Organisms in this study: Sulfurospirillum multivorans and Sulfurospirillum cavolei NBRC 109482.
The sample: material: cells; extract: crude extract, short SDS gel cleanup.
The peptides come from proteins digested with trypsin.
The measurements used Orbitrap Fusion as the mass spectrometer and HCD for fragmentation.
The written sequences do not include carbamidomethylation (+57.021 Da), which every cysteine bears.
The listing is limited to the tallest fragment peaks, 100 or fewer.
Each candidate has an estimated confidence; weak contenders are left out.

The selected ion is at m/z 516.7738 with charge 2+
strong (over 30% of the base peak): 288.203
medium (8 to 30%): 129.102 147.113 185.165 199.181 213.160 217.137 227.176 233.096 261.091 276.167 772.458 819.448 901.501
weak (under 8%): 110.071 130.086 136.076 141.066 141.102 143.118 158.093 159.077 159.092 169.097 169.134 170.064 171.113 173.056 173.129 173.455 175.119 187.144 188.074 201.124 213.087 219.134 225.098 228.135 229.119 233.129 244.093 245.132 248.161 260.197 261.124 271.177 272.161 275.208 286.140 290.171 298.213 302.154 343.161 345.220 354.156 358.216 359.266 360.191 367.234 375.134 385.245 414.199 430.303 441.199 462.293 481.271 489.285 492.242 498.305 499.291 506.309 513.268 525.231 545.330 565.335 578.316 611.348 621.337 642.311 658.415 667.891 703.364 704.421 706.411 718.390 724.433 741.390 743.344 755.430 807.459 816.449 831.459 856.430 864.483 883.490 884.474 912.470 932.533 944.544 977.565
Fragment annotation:
  147.113 y1 +K
  260.197 y2 +L
  359.266 y3 +V
  430.303 y4 +A
  545.330 y5 +D
  658.415 y6 +L
  772.458 y7 +N
  901.501 y8 +E
  261.091 b2 +ME
  375.134 b3 +N
  129.102 y1-H2O
  130.086 y1-NH3
  755.430 y7-NH3
  883.490 y8-H2O
  884.474 y8-NH3
  233.096 a2
  286.140 internal DAV
  343.161 internal NLD
  414.199 internal NLDA
Proposed peptide: MENLDAVLK
Certainty: 0.99
Mods: none
Formula: C44H77N11O15S
Monoisotopic mass: 1031.5321 Da
Mass error: +0.9 ppm
Intensity explained: 25%
Bond coverage: 8 of 8
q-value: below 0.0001
Source protein: Phosphoribosylformylglycinamidine synthase subunit PurL (purL, A0AA86AMW5)
Location: 1-9
Observed mass: 1031.533 Da
Order not fixed by the main ion series: none